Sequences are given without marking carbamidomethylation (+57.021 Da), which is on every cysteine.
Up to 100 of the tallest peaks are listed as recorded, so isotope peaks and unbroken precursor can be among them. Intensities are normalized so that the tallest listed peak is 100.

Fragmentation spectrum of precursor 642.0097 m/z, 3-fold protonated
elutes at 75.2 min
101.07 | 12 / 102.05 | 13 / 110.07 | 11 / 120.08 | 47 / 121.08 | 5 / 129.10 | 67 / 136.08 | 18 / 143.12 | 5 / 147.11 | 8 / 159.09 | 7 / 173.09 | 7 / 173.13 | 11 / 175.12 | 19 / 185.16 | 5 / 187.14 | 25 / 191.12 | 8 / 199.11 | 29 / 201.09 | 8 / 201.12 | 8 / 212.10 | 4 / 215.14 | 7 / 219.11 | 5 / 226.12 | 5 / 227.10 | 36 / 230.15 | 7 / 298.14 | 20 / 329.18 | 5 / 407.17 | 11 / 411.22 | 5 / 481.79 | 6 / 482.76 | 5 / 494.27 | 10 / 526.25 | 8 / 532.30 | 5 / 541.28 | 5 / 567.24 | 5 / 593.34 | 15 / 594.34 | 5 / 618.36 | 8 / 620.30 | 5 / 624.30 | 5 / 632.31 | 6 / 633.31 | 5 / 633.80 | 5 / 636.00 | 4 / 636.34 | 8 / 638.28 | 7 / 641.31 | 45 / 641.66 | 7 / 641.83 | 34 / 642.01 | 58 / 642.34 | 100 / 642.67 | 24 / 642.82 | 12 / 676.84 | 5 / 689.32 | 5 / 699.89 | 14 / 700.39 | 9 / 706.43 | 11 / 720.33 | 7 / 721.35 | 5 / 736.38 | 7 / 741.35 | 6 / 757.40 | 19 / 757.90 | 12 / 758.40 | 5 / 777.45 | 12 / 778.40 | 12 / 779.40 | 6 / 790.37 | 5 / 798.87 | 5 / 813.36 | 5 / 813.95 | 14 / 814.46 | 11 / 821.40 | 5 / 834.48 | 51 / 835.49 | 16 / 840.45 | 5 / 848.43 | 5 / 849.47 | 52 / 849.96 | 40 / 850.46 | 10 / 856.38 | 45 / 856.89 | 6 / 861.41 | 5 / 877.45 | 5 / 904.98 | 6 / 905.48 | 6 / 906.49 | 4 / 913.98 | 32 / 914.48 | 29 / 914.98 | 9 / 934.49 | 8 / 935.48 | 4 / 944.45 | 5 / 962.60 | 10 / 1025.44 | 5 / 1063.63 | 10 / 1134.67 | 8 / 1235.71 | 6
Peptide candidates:
1. PEALDYTATKGAIVAFTR (confident)
Elemental formula: C87H138N22O27 | Precursor mass error: -1.5 ppm | Matched intensity: 62% | Bond coverage: 14 of 17 | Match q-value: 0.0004 | Precursor neutral mass: 1923.007 Da
Matched peaks:
- 102.05: E immonium
- 120.08: F immonium
- 121.08: F immonium isotope
- 136.08: Y immonium
- 173.09: internal TA
- 175.12: y1
- 191.12: internal AF-CO
- 199.11: a2
- 201.09: internal EA
- 219.11: internal AF
- 227.10: b2
- 230.15: internal TK
- 298.14: b3
- 411.22: b4
- 481.79: y9(2+)
- 494.27: y4
- 526.25: b5
- 593.34: y5
- 618.36: y12(2+)
- 636.00: parent-H2O(3+)
- 636.34: parent-NH3(3+)
- 642.01: parent(3+)
- 642.34: parent(3+) isotope
- 642.67: parent(3+) 2nd isotope
- 689.32: b6
- 699.89: y13(2+)
- 700.39: y13(2+) isotope
- 706.43: y6
- 757.40: y14(2+)
- 757.90: y14(2+) isotope
- 758.40: y14(2+) 2nd isotope
- 790.37: b7
- 813.95: y15(2+)
- 834.48: y8
- 835.49: y8 isotope
- 840.45: y16-H2O(2+)
- 849.47: y16(2+)
- 849.96: y16(2+) isotope
- 850.46: y16(2+) 2nd isotope
- 861.41: b8
- 904.98: y17-H2O(2+)
- 905.48: y17-H2O(2+) isotope
- 913.98: y17(2+)
- 914.48: y17(2+) isotope
- 914.98: y17(2+) 2nd isotope
- 944.45: b9-H2O
- 1063.63: y10
- 1134.67: y11
- 1235.71: y12

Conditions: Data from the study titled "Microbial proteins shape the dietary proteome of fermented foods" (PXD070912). Recorded for this sample: material: tempeh; extract: SDS lysate, S-Trap tryptic peptides. Proteolysis was carried out with trypsin. These are HCD spectra acquired on Orbitrap Exploris 480.